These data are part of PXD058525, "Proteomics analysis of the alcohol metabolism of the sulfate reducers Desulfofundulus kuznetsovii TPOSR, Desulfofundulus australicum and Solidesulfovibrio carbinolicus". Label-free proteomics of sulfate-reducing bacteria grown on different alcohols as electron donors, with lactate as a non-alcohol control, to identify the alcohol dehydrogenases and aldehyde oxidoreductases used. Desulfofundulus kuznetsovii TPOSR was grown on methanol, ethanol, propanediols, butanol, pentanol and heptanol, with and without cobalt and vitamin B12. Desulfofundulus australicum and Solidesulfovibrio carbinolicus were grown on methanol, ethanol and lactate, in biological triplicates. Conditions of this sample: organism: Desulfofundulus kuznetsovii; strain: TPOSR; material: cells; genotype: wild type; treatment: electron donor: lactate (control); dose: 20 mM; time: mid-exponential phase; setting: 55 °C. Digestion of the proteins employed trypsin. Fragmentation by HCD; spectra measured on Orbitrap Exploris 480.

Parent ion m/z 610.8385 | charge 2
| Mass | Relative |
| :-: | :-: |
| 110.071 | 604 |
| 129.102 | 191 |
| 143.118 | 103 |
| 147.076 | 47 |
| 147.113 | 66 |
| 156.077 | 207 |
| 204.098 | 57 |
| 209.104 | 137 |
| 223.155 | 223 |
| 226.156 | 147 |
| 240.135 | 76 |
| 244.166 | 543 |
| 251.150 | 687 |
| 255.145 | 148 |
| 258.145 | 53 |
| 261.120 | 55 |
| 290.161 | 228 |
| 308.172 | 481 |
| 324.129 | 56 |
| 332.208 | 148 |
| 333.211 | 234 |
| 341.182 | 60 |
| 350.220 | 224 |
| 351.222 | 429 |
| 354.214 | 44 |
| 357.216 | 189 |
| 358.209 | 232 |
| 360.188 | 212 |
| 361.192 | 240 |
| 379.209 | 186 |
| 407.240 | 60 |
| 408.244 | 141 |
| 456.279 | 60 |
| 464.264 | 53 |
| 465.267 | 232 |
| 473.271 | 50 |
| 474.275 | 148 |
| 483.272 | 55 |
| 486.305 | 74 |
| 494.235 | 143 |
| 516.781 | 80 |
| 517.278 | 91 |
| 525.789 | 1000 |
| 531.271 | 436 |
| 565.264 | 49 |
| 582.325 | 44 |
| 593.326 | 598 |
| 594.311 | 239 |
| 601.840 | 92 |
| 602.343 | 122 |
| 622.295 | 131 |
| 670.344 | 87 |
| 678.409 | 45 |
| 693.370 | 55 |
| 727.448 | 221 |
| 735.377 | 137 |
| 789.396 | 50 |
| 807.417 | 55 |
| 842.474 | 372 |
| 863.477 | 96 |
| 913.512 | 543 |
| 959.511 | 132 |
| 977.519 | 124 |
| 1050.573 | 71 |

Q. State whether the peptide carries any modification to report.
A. No, none to report.

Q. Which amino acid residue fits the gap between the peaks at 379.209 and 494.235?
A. Observed 115.026, residue mass 115.027, matched to aspartate (D).

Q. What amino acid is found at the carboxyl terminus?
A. Lysine (K)

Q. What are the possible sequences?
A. GIHADGALKNPK, 90%

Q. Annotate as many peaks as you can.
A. y1 = 147.113, y2 = 244.166, y3 = 358.209, y4 = 486.305, y7 = 727.448, y8 = 842.474, y9 = 913.512, y10 = 1050.573, y10(2+) = 525.789, y11(2+) = 582.325, b3 = 308.172, b4 = 379.209, b5 = 494.235, b7 = 622.295, b8 = 735.377, b9 = 863.477, b10 = 977.519, y1-18 = 129.102, y2-18 = 226.156, y3-17 = 341.182, y10-18(2+) = 516.781, y10-17(2+) = 517.278, b3-18 = 290.161, b10-18 = 959.511, a2 = 143.118, precursor-18(2+) = 601.840, HA internal = 209.104, IH-28 internal = 223.155, IH internal = 251.150, HAD internal = 324.129, Imm-H = 110.071, precursor-18(2+) M+1 = 602.343